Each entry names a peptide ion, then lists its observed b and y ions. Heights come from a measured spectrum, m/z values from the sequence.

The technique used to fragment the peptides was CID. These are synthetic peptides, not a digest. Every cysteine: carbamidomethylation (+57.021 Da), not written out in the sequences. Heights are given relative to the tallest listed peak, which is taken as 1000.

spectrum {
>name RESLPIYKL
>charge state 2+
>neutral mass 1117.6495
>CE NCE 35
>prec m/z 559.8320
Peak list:
260.197[146] <y2>;
286.151[7] <b2>;
292.164[296] <b5^2+>;
317.202[1] <y5^2+>;
348.706[4] <b6^2+>;
373.183[8] <b3>;
417.260[1] <y7^2+>;
423.260[126] <y3>;
430.237[31] <b7^2+>;
481.781[2] <y8^2+>;
486.267[177] <b4>;
494.285[35] <b8^2+>;
583.320[13] <b5>;
633.397[61] <y5>;
696.404[817] <b6>;
746.481[4] <y6>;
833.513[6] <y7>;
859.467[1000] <b7>;
962.556[8] <y8>;
987.562[39] <b8>
}

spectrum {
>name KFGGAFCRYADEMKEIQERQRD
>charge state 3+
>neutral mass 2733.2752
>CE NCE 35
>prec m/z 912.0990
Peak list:
276.171[41] <b2>;
333.192[17] <b3>;
352.178[108] <y5^2+>;
390.214[53] <b4>;
416.207[63] <y6^2+>;
418.204[207] <y3>;
472.749[280] <y7^2+>;
537.270[158] <y8^2+>;
544.261[76] <b9^2+>;
574.306[114] <y4>;
601.318[112] <y9^2+>;
608.319[822] <b6>;
637.293[310] <b11^2+>;
666.838[831] <y10^2+>;
701.814[598] <b12^2+>;
703.348[39] <y5>;
731.359[922] <y11^2+>;
767.334[150] <b13^2+>;
768.350[129] <b7>;
788.873[225] <y12^2+>;
824.391[187] <y13^2+>;
831.382[560] <b14^2+>;
831.407[560] <y6>;
924.451[49] <b8>;
944.491[90] <y7>;
952.445[121] <b16^2+>;
1016.474[77] <b17^2+>;
1073.533[42] <y8>;
1080.996[208] <b18^2+>;
1087.514[49] <b9>;
1137.523[49] <y17^2+>;
1158.551[112] <b10>;
1159.046[112] <b19^2+>;
1173.042[62] <y18^2+>;
1201.552[91] <y19^2+>;
1201.628[91] <y9>;
1223.076[192] <b20^2+>;
1230.063[19] <y20^2+>;
1273.578[1000] <b11>;
1301.126[26] <b21^2+>;
1303.597[25] <y21^2+>;
1332.669[27] <y10>;
1402.621[135] <b12>;
1461.711[27] <y11>;
1533.661[60] <b13>;
1576.738[15] <y12>;
1661.756[22] <b14>;
1790.799[61] <b15>
}

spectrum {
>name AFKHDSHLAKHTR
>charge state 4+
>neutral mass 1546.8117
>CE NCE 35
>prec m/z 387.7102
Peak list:
175.119[87] <y1>;
200.436[24] <b5^3+>;
207.116[486] <y3^2+>;
219.113[74] <b2>;
229.447[25] <b6^3+>;
242.485[51] <y6^3+>;
242.637[51] <b4^2+>;
271.164[22] <y4^2+>;
275.133[24] <b7^3+>;
276.167[232] <y2>;
288.172[122] <y7^3+>;
300.150[201] <b5^2+>;
306.682[72] <y5^2+>;
312.828[19] <b8^3+>;
317.182[1000] <y8^3+>;
343.666[198] <b6^2+>;
347.208[67] <b3>;
355.525[93] <y9^3+>;
363.224[265] <y6^2+>;
379.205[703] <b10^3+>;
401.211[394] <y10^3+>;
412.196[134] <b7^2+>;
413.226[418] <y3>;
431.754[219] <y7^2+>;
443.909[569] <y11^3+>;
458.574[68] <b12^3+>;
468.738[125] <b8^2+>;
475.270[328] <y8^2+>;
492.932[320] <y12^3+>;
504.257[361] <b9^2+>;
532.783[172] <y9^2+>;
541.320[30] <y4>;
568.304[478] <b10^2+>;
599.294[383] <b5>;
601.313[368] <y10^2+>;
612.358[21] <y5>;
686.326[15] <b6>;
687.357[8] <b12^2+>;
725.442[18] <y6>;
738.895[4] <y12^2+>;
936.469[11] <b8>;
949.533[11] <y8>;
1007.506[25] <b9>
}

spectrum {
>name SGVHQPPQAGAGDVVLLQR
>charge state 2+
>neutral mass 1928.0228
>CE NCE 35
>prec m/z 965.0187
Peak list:
303.178[5] <y2>;
381.188[48] <b4>;
416.262[13] <y3>;
480.238[1] <b10^2+>;
485.788[1] <y9^2+>;
509.247[325] <b5>;
529.346[36] <y4>;
544.268[4] <b12^2+>;
549.817[2] <y11^2+>;
601.781[3] <b13^2+>;
606.299[18] <b6>;
628.414[19] <y5>;
651.315[4] <b14^2+>;
662.373[23] <y13^2+>;
700.849[6] <b15^2+>;
703.352[7] <b7>;
710.899[201] <y14^2+>;
727.482[101] <y6>;
757.392[7] <b16^2+>;
774.928[16] <y15^2+>;
831.411[30] <b8>;
842.509[13] <y7>;
843.458[108] <y16^2+>;
877.963[10] <b18^2+>;
899.531[48] <y8>;
902.448[59] <b9>;
921.503[19] <y18^2+>;
959.469[2] <b10>;
970.568[5] <y9>;
1027.589[100] <y10>;
1030.506[18] <b11>;
1087.528[8] <b12>;
1098.627[61] <y11>;
1202.555[46] <b13>;
1226.685[18] <y12>;
1301.623[11] <b14>;
1323.738[67] <y13>;
1400.692[16] <b15>;
1420.791[1000] <y14>;
1513.776[22] <b16>;
1548.849[29] <y15>;
1626.860[7] <b17>;
1685.908[1] <y16>;
1754.918[13] <b18>
}

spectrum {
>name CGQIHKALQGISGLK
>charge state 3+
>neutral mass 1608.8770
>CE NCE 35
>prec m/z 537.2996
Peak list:
159.113[9] <y3^2+>;
218.059[121] <b2>;
259.171[21] <y5^2+>;
260.197[126] <y2>;
317.218[33] <y3>;
346.118[382] <b3>;
351.711[35] <y7^2+>;
362.682[191] <b6^2+>;
398.200[384] <b7^2+>;
404.250[227] <y4>;
408.253[119] <y8^2+>;
454.742[827] <b8^2+>;
459.202[338] <b4>;
507.819[667] <y10^2+>;
517.334[162] <y5>;
518.771[776] <b9^2+>;
547.282[87] <b10^2+>;
574.356[860] <y6>;
576.348[718] <y11^2+>;
596.261[229] <b5>;
603.824[250] <b11^2+>;
632.890[1000] <y12^2+>;
647.340[48] <b12^2+>;
675.851[351] <b13^2+>;
696.920[364] <y13^2+>;
702.414[605] <y7>;
724.356[127] <b6>;
725.430[253] <y14^2+>;
732.393[498] <b14^2+>;
795.393[70] <b7>;
815.499[293] <y8>;
886.536[275] <y9>;
908.477[95] <b8>;
1014.631[71] <y10>;
1036.536[21] <b9>;
1151.690[2] <y11>;
1206.641[25] <b11>
}